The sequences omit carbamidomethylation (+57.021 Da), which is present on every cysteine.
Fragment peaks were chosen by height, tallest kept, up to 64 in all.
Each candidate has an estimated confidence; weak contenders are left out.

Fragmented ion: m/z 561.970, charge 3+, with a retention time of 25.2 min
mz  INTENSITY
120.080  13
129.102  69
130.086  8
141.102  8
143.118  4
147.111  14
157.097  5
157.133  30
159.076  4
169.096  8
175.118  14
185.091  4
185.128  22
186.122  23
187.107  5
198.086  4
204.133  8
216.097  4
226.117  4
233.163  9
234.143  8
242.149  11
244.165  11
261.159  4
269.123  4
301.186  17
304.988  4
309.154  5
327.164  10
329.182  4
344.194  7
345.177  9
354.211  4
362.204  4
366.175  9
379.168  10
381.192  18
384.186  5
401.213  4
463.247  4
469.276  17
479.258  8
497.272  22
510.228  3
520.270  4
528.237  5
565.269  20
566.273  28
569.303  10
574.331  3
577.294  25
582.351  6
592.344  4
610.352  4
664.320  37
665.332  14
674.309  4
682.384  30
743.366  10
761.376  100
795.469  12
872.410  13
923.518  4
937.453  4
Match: GKPAGTGLLQPSGGTQSK 99%
Modifications: none
Formula: C71H122N22O25
Share of listed intensity explained: 63%
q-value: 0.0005
Protein match: Replication protein A 70 kDa DNA-binding subunit (Rpa1, Q8VEE4)
Species: Mus musculus
Cleavage: one end was not made by the enzyme
Order taken from the database: G1-K2, P3-A4, G5-G7
Marked peaks:
- y1, 147.111
- y2, 234.143
- y3, 362.204
- y4, 463.247
- y5, 520.270
- y6, 577.294
- y7, 664.320
- y8, 761.376
- y8 2+, 381.192
- b2, 186.122
- b4, 354.211
- b7, 569.303
- b8, 682.384
- b9, 795.469
- b10, 923.518
- y1-H2O, 129.102
- y1-NH3, 130.086
- y3-H2O, 344.194
- y3-NH3, 345.177
- y8-H2O, 743.366
- y9-NH3, 872.410
- b2-NH3, 169.096
- internal PS-CO, 157.097
- internal GT, 159.076
- internal PS, 185.091
- internal QS-H2O, 198.086
- internal QS, 216.097
- internal QP, 226.117
- internal LQ, 242.149
- internal PAGT, 327.164
- internal GTGL, 329.182
- internal PAGTG, 384.186
- internal PAGTGL, 497.272
- internal PSGGTQ, 528.237

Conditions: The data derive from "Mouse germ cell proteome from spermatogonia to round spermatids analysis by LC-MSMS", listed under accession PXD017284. The biological source of the sample is Mus musculus. Sample conditions: material: male germ cells; fraction: fraction 5. Proteolysis: trypsin. Spectra were acquired by HCD fragmentation; the instrument was Q Exactive HF.